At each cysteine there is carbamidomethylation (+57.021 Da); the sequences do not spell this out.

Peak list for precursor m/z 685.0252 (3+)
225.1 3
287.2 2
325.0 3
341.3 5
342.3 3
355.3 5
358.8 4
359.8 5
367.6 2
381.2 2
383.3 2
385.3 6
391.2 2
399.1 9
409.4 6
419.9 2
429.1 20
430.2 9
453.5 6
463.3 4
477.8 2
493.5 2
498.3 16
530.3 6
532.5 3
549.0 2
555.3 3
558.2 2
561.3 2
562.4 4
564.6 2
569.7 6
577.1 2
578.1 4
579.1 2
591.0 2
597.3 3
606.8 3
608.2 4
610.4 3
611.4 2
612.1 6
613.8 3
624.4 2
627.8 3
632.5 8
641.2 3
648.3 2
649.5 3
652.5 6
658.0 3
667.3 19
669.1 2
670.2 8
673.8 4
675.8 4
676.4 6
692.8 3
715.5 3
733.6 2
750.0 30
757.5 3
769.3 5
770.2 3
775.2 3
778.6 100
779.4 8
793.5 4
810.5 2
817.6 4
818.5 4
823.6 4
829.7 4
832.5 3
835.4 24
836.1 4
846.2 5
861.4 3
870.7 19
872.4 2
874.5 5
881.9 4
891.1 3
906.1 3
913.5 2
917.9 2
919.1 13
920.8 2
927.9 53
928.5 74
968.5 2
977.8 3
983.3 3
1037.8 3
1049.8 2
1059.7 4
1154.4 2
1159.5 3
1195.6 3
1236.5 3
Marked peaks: [(391.2, "y3"), (874.5, "y8"), (1059.7, "y10"), (750.0, "y14++"), (778.6, "y15++"), (835.4, "y16++"), (870.7, "y17++"), (927.9, "y18++"), (385.3, "b4"), (498.3, "b5"), (555.3, "b6"), (667.3, "b14++"), (919.1, "y18-H2O++")]
Call: VVDALGNPIDGKGPIESSER (confident, 99%)
Modifications: none; Molecular formula: C87H145N25O32; Theoretical neutral mass: 2052.0487 Da; Error: +2.4 ppm; Share of listed intensity explained: 43%; Bond coverage: 9 of 19; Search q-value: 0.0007; Organism: Serendipita vermifera; Observed mass: 2052.054 Da; Residues the ladder does not order: N7-D10, G11-K12, G13-P14, I15-S17, S18-R20

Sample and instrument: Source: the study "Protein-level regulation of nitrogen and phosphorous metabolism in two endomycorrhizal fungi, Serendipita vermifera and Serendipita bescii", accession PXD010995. Origin (species): Serendipita vermifera MAFF 305830. The study characterises how two endomycorrhizal Serendipitaceae fungi, Serendipita vermifera and Serendipita bescii, respond at the protein level to nitrogen or phosphorus starvation in vitro. Each fungus was grown in control, nitrogen-starved and phosphorus-starved conditions in biological triplicate, and the culture supernatant proteome was profiled, mostly with duplicate injections. The digestion used trypsin. Low-resolution MS/MS; allow 0.5 m/z on fragment masses.